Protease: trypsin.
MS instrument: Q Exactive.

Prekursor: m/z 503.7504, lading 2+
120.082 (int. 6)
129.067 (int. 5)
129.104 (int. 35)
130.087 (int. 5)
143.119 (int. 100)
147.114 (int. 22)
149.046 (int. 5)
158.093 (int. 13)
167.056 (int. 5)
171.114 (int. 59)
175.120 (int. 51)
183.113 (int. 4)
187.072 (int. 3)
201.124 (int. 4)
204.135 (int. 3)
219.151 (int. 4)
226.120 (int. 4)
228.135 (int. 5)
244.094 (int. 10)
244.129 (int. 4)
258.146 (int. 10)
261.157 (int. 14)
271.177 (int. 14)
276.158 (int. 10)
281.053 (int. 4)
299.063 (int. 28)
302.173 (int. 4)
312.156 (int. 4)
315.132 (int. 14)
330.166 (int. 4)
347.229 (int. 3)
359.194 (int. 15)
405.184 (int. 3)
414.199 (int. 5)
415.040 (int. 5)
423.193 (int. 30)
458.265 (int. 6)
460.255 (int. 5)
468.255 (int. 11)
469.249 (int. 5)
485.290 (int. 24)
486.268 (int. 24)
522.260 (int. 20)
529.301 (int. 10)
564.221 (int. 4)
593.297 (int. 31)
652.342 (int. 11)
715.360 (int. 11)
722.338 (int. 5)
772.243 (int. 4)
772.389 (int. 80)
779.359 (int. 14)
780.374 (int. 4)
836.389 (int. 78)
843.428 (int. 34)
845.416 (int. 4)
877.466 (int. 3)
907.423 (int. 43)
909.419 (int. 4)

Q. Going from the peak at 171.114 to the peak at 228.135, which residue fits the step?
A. Taking the difference yields 57.021, in agreement with glycine (G), residue mass 57.021.

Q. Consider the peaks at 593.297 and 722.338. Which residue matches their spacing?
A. The observed gap, 129.041, agrees with the residue mass of glutamate (E), 129.043.

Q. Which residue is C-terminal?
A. Lysine (K).

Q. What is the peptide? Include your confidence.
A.
1. VAGGEAVM(ox)EK, 99%

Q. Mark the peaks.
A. a2 143.119; y8-CH4SO 772.389; y8 836.389; b2 171.114; y9 907.423; y1-H2O 129.104; y9-CH4SO 843.428; y5 593.297; y3 423.193; y1 147.114; y4 522.260; y3-CH4SO 359.194; internal-AGGE 315.132; y7 779.359; y7-CH4SO 715.360; y2-H2O 258.146; internal-GGE 244.094; y2 276.158; y5-CH4SO 529.301; y4-CH4SO 458.265; b3 228.135; b5 414.199; y1-NH3 130.087; y6 722.338; internal-AG 129.067; y3-H2O 405.184; internal-GE 187.072

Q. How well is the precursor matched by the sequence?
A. The calculated m/z comes out at 503.7473, for an error of +6.1 ppm.

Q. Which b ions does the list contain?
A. b2, b3 and b5.

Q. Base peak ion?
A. That's a2 at m/z 143.119, in other words the first 2 residues (VA), charge 1+, minus CO.